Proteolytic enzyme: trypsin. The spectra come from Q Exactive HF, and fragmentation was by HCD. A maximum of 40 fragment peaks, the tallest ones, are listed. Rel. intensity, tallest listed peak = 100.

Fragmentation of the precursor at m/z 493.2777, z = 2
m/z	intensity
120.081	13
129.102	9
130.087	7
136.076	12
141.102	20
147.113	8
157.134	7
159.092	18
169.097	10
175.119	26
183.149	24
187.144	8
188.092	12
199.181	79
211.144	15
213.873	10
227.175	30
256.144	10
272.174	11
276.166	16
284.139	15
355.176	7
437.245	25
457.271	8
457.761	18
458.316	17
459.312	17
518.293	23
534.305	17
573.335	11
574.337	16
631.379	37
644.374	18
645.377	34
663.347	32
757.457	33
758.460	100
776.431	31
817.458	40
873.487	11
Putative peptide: APWLLETR
Probability correct: 99%
Modified residues: none; Calculated mass: 984.5393 Da; Mass error: +1.6 ppm; Bonds covered: 6 of 7; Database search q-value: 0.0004; Precursor neutral mass: 984.541 Da
Fragment matches: 141.102 [a2], 159.092 [imm W], 169.097 [b2], 175.119 [y1], 276.166 [y2], 355.176 [b3], 457.761 [y7^2], 518.293 [y4], 631.379 [y5], 817.458 [y6]